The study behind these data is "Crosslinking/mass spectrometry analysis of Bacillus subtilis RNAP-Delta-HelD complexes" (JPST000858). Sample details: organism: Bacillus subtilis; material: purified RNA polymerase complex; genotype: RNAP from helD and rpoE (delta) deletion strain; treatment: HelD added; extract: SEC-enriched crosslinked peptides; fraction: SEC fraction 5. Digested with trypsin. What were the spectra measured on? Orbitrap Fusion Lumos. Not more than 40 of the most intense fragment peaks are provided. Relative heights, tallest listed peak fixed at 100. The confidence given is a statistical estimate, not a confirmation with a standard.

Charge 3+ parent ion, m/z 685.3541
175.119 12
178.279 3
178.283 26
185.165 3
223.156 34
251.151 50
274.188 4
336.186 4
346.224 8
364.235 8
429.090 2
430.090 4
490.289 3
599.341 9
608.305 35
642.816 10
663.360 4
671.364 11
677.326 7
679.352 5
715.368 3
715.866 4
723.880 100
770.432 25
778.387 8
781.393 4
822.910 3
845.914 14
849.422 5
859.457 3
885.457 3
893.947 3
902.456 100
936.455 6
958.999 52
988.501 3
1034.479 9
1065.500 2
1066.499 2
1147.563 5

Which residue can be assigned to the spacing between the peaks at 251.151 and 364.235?
For a gap of 113.084, the match is leucine or isoleucine (L/I), with residue mass 113.084.

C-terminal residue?
Arginine, symbol R.

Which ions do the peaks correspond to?
y1 = 175.119, y2 = 274.188, y5 = 671.364, y5^2 = 336.186, y6 = 770.432, y7 = 885.457, y11^2 = 723.880, y12^2 = 781.393, y13^2 = 845.914, y14^2 = 902.456, y15^2 = 958.999, b2 = 251.151, b3 = 364.235, b5 = 608.305, b10^2 = 642.816, y11-NH3^2 = 715.368, y14-NH3^2 = 893.947, b3-H2O = 346.224, a2 = 223.156, precursor-H2O^3 = 679.352, y11-NH3^2 iso1 = 715.866

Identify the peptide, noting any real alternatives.
HLIEDIREYDVPYHVR
How sure: confident, 99%

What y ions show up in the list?
y1, y2, y5, y6, y7, y11, y12, y13, y14 and y15.

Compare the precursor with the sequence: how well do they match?
The calculated value is m/z 685.3533, and the resulting error is +1.1 ppm.